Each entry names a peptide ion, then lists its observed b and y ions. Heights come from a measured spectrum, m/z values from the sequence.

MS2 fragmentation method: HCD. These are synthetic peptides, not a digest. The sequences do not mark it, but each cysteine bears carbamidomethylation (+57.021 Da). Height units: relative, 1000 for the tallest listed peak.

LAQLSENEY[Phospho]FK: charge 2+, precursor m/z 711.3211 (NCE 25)
147.113[40] "y(1)"
185.128[170] "b(2)"
294.181[80] "y(2)"
313.187[750] "b(3)"
426.271[180] "b(4)"
498.689[70] "y(7) 2+"
513.303[50] "b(5)"
537.211[120] "y(3)"
555.231[30] "y(8) 2+"
619.260[430] "y(9) 2+"
642.346[30] "b(6)"
654.779[160] "y(10) 2+"
666.253[70] "y(4)"
756.389[10] "b(7)"
780.296[230] "y(5)"
885.431[20] "b(8)"
909.339[160] "y(6)"
996.371[1000] "y(7)"
1109.455[550] "y(8)"
1128.461[20] "b(9)"
1237.514[40] "y(9)"
1275.529[10] "b(10)"
1308.551[40] "y(10)"

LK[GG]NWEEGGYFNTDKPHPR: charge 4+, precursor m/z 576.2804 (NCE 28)
175.119[20] "y(1)"
253.645[10] "y(4) 2+"
272.172[100] "y(2)"
317.693[40] "y(5) 2+"
328.679[40] "b(4) 2+"
356.229[60] "b(2)"
371.193[30] "y(9) 3+"
393.201[80] "b(5) 2+"
409.231[10] "y(3)"
425.547[50] "y(10) 3+"
425.730[50] "y(7) 2+"
444.555[50] "y(11) 3+"
457.722[30] "b(6) 2+"
463.562[60] "y(12) 3+"
470.272[100] "b(3)"
482.752[200] "y(8) 2+"
486.233[20] "b(7) 2+"
506.283[220] "y(4)"
556.286[390] "y(9) 2+"
634.378[120] "y(5)"
637.817[160] "y(10) 2+"
656.351[300] "b(4)"
666.328[240] "y(11) 2+"
694.839[1000] "y(12) 2+"
730.344[40] "y(17) 3+"
749.405[40] "y(6)"
759.360[820] "y(13) 2+"
785.394[160] "b(5)"
823.882[80] "y(14) 2+"
850.453[60] "y(7)"
914.437[30] "b(6)"
964.496[70] "y(8)"
1028.480[30] "b(8)"
1111.564[30] "y(9)"

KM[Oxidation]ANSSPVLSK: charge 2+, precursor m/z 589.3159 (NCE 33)
147.113[750] "y(1)"
234.145[1000] "y(2)"
276.138[105] "b(2)"
318.145[53] "b(6) 2+"
347.175[66] "b(3)"
347.229[461] "y(3)"
366.671[79] "b(7) 2+"
416.205[79] "b(8) 2+"
525.268[53] "y(10) 2+"
543.350[329] "y(5)"
630.382[158] "y(6)"
635.282[197] "b(6)"
717.414[145] "y(7)"
831.403[513] "b(8)"
902.494[763] "y(9)"
944.487[197] "b(9)"
1031.519[145] "b(10)"
1049.530[342] "y(10)"

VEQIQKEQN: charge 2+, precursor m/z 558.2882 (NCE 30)
133.061[610] "y(1)"
229.118[600] "b(2)"
261.119[150] "y(2)"
357.177[1000] "b(3)"
470.261[120] "b(4)"
508.754[100] "y(8) 2+"
518.257[780] "y(4)"
646.315[810] "y(5)"
759.400[690] "y(6)"
855.457[120] "b(7)"
887.458[330] "y(7)"
983.516[190] "b(8)"
1016.501[130] "y(8)"

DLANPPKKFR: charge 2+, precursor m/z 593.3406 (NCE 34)
175.119[160] "y(1)"
229.118[640] "b(2)"
300.155[350] "b(3)"
322.187[80] "y(2)"
338.219[120] "y(5) 2+"
386.745[830] "y(6) 2+"
414.198[70] "b(4)"
443.767[200] "y(7) 2+"
450.282[60] "y(3)"
479.285[190] "y(8) 2+"
511.251[10] "b(5)"
578.377[40] "y(4)"
675.430[330] "y(5)"
772.483[1000] "y(6)"
886.526[220] "y(7)"
957.563[140] "y(8)"

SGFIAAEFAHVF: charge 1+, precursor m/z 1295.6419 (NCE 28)
265.155[20] "y(2)"
292.129[80] "b(3)"
402.214[460] "y(3)"
405.213[40] "b(4)"
473.251[200] "y(4)"
476.250[90] "b(5)"
547.287[110] "b(6)"
620.319[210] "y(5)"
676.330[210] "b(7)"
749.362[100] "y(6)"
820.399[90] "y(7)"
823.398[230] "b(8)"
891.436[80] "y(8)"
894.436[350] "b(9)"
1004.520[40] "y(9)"
1031.495[1000] "b(10)"
1130.563[910] "b(11)"
1151.588[20] "y(10)"

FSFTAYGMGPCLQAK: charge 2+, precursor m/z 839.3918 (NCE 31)
147.113[70] "y(1)"
218.150[110] "y(2)"
235.108[240] "b(2)"
346.208[130] "y(3)"
382.176[40] "b(3)"
459.293[110] "y(4)"
483.224[80] "b(4)"
554.261[50] "b(5)"
619.323[20] "y(5)"
716.376[340] "y(6)"
773.397[700] "y(7)"
904.438[240] "y(8)"
961.459[1000] "y(9)"
1124.523[800] "y(10)"
1195.560[340] "y(11)"
1296.608[170] "y(12)"
1443.676[40] "y(13)"
1530.708[20] "y(14)"

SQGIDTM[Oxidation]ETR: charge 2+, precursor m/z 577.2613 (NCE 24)
175.119[30] "y(1)"
216.098[690] "b(2)"
273.119[250] "b(3)"
276.167[50] "y(2)"
386.203[110] "b(4)"
405.209[30] "y(3)"
469.716[30] "y(8) 2+"
501.230[30] "b(5)"
533.745[60] "y(9) 2+"
552.245[50] "y(4)"
653.292[130] "y(5)"
768.319[550] "y(6)"
881.403[100] "y(7)"
938.425[1000] "y(8)"

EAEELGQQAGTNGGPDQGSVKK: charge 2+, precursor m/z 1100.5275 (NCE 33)
201.087[230] "b(2)"
275.208[280] "y(2)"
330.130[380] "b(3)"
459.172[410] "b(4)"
518.330[400] "y(5)"
572.256[210] "b(5)"
646.388[480] "y(6)"
814.903[250] "y(17) 2+"
858.468[260] "y(8)"
871.445[200] "y(18) 2+"
885.395[150] "b(8)"
915.489[320] "y(9)"
935.966[110] "y(19) 2+"
972.511[570] "y(10)"
1086.554[380] "y(11)"
1187.601[240] "y(12)"
1244.623[940] "y(13)"
1315.660[1000] "y(14)"
1443.719[250] "y(15)"
1628.799[500] "y(17)"
1741.883[140] "y(18)"

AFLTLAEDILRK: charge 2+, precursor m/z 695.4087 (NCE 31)
147.113[200] "y(1)"
219.113[689] "b(2)"
303.214[89] "y(2)"
332.197[289] "b(3)"
416.298[67] "y(3)"
422.748[44] "y(7) 2+"
433.245[311] "b(4)"
479.290[89] "y(8) 2+"
529.382[156] "y(4)"
529.814[289] "y(9) 2+"
546.329[67] "b(5)"
586.356[511] "y(10) 2+"
617.366[44] "b(6)"
644.409[156] "y(5)"
659.890[111] "y(11) 2+"
773.452[444] "y(6)"
844.489[1000] "y(7)"
957.573[578] "y(8)"
1058.620[667] "y(9)"
1171.704[244] "y(10)"
1243.704[22] "b(11)"

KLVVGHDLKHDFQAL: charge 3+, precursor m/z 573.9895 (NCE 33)
132.102[1000] "y(1)"
203.139[516] "y(2)"
242.186[156] "b(2)"
317.705[78] "b(6) 2+"
331.198[47] "y(3)"
341.255[141] "b(3)"
375.219[141] "b(7) 2+"
440.323[109] "b(4)"
486.269[62] "y(8) 2+"
497.345[94] "b(5)"
543.783[31] "y(9) 2+"
612.312[47] "y(10) 2+"
621.851[156] "b(11) 2+"
634.404[47] "b(6)"
640.823[94] "y(11) 2+"
690.357[109] "y(12) 2+"
695.385[344] "b(12) 2+"
730.352[62] "y(6)"
739.891[203] "y(13) 2+"
749.430[125] "b(7)"
759.415[219] "b(13) 2+"
794.933[172] "b(14) 2+"
796.433[125] "y(14) 2+"
858.447[47] "y(7)"
862.515[47] "b(8)"
971.531[31] "y(8)"
1086.558[47] "y(9)"

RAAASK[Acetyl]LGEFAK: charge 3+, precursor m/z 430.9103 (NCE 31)
147.113[210] "y(1)"
218.150[250] "y(2)"
299.183[70] "b(3)"
314.182[10] "b(6) 2+"
365.218[270] "y(3)"
370.220[280] "b(4)"
494.261[70] "y(4)"
551.282[1000] "y(5)"
627.357[660] "b(6)"
664.366[630] "y(6)"
740.441[20] "b(7)"
797.463[10] "b(8)"
834.472[20] "y(7)"
926.505[20] "b(9)"